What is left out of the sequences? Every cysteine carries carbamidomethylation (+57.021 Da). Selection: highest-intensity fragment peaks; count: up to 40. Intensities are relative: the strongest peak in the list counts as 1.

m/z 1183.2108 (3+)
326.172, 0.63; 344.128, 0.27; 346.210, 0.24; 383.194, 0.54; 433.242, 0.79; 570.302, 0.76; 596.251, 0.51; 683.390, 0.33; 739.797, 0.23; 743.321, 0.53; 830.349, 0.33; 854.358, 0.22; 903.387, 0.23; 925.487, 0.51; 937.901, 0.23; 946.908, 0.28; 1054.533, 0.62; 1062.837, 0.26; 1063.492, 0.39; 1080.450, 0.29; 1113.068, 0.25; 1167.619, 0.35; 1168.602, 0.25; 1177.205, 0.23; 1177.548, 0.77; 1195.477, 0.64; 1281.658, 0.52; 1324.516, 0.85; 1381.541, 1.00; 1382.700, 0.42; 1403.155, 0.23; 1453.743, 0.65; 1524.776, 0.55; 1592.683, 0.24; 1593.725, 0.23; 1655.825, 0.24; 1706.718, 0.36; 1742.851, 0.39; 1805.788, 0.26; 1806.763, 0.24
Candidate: (ac)-MTSPHFSSYDEGPLDVSMAATNLENQLHSAQK
ID confidence: very high, 99%
PTMs: acetylation on the N-terminus; Chemical formula: C151H231N41O54S2; Calculated mass: 3546.6031 Da; Mass error: +2.1 ppm
Ion assignments:
- int. PLD, 326.172
- b3-H2O, 344.128
- y3, 346.210
- int. GPLD, 383.194
- y4, 433.242
- y5, 570.302
- b5, 596.251
- y6, 683.390
- b13²⁺, 739.797
- b6, 743.321
- b7, 830.349
- b16²⁺, 903.387
- y8, 925.487
- b17-H2O²⁺, 937.901
- b17²⁺, 946.908
- y9, 1054.533
- y29³⁺, 1062.837
- b9, 1080.450
- y10, 1167.619
- parent-H2O³⁺, 1177.205
- parent-NH3³⁺, 1177.548
- b10, 1195.477
- y11, 1281.658
- b11, 1324.516
- b12, 1381.541
- y12, 1382.700
- y26²⁺, 1403.155
- y13, 1453.743
- y14, 1524.776
- y15, 1655.825
- b15, 1706.718
- y16, 1742.851
- b16, 1805.788

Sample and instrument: The sample was sourced from Homo sapiens. Proteolytic enzyme: trypsin. Fragmentation technique: HCD.